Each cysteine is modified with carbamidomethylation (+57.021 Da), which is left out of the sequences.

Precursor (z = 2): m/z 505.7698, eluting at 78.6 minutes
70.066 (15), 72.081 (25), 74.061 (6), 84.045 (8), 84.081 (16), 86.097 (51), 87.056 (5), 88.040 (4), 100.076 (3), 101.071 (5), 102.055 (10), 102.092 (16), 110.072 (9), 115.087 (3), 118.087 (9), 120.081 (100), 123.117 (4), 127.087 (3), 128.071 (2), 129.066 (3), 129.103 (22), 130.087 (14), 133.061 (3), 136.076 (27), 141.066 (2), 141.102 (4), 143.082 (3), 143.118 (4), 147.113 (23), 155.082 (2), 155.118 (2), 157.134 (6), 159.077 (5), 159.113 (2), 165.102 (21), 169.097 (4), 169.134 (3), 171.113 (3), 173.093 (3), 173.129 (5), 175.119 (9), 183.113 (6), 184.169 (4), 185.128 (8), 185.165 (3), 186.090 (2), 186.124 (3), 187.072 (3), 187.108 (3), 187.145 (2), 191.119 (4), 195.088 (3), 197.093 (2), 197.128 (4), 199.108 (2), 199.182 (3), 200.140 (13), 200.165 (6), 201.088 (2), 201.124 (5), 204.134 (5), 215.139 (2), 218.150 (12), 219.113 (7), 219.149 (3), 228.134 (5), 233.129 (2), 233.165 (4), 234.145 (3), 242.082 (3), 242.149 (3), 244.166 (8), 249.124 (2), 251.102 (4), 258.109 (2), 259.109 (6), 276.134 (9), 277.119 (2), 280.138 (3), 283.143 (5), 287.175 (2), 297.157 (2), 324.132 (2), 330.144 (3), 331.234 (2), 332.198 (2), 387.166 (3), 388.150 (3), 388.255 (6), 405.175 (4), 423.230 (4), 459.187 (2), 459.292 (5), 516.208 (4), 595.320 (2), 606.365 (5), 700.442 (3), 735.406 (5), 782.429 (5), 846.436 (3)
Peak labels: {"120.081": "immonium F", "86.097": "immonium L/I", "147.113": "y1", "129.103": "y1-H2O", "84.081": "immonium K-NH3", "130.087": "y1-NH3", "200.140": "y2-H2O", "218.150": "y2", "102.055": "immonium E", "276.134": "b2", "84.045": "immonium E-H2O", "388.255": "y4", "259.109": "b2-NH3", "201.124": "y2-NH3", "735.406": "y7", "459.292": "y5", "606.365": "y6", "101.071": "immonium Q", "405.175": "b3", "423.230": "y8-H2O++", "388.150": "b3-NH3", "242.149": "internal AGI", "387.166": "b3-H2O", "846.436": "y8-NH3", "331.234": "y3"}
Call: FQEFAGIAK 0.99
PTMs: none
Formula: C48H71N11O13
Bond coverage: 7 of 8
Source protein: Matrix metalloproteinase-C (zmp-3, G5EBU3)
Position in protein: 97-105
Protein's organism: Caenorhabditis elegans

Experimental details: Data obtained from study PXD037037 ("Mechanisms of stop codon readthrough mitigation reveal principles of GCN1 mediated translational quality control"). The study's record names Caenorhabditis elegans and Homo sapiens. The digesting enzyme was trypsin. These are HCD spectra acquired on Q Exactive HF.